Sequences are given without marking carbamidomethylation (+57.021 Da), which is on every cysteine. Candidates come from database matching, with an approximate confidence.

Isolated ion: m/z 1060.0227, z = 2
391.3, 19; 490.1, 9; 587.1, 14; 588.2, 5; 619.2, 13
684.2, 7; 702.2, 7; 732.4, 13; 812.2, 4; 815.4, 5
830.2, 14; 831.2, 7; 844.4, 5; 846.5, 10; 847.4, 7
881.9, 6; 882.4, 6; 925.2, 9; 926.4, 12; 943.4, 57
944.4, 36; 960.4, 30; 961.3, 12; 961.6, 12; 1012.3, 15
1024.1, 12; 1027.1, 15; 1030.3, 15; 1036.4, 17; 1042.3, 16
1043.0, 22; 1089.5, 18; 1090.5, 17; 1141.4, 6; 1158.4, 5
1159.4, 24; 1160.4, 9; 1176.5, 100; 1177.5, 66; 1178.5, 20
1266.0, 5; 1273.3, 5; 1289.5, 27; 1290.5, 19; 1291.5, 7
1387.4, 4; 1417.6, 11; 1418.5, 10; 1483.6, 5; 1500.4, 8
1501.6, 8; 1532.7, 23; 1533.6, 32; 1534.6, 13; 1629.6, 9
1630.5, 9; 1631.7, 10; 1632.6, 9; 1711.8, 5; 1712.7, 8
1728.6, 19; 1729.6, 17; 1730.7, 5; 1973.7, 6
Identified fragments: y3 +MLK 391.3; y4 +V 490.1; y5 +E 619.2; y6 +L 732.4; y7 +N 846.5; y8 +N 960.4; y9 +E 1089.5; y10 +S 1176.5; y11 +I 1289.5; y12 +Q 1417.6; y13 +D 1532.7; y14 +V 1631.7; y15^2 +M 882.4; b6 587.1; b7 +D 702.2; b8 +Q 830.2; b9 +I 943.4; b10 +S 1030.3; b11 +E 1159.4; b13 +NN 1387.4; b14 +L 1500.4; b15 +E 1629.6; b16 +V 1728.6; y10-18 1158.4; b7-18 684.2; b8-18 812.2; b10-18 1012.3; b11-18 1141.4; b14-17 1483.6; b6 isotope 588.2; b8 isotope 831.2; y7 isotope 847.4; b9 isotope 944.4; y8 isotope 961.3; b11 isotope 1160.4; y10 isotope 1177.5; y11 isotope 1290.5; y12 isotope 1418.5; b14 isotope 1501.6; b15 isotope 1630.5; y14 isotope 1632.6; b16 isotope 1729.6
Interpretation: GDLAMVDQISENNLEVMLK - 99%
Mods: none | Matched intensity: 74% | From protein: Transcription elongation factor SPT5 (SPT5, P27692) | Precursor neutral mass: 2118.031 Da | Residues whose order the peaks leave open: G1-A4, M17-K19

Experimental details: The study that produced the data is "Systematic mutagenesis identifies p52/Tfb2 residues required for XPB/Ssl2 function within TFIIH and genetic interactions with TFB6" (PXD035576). The sample is from Saccharomyces cerevisiae. Sample conditions: material: Rad3-protein A immunoprecipitate (TFIIH) from whole-cell extract; medium: CSM minus leucine; extract: IgG pull-down, TEV elution, trypsin digest. The protease used was trypsin. Measured on Orbitrap Eclipse. Fragments were measured at unit resolution, so match them within 0.5 m/z.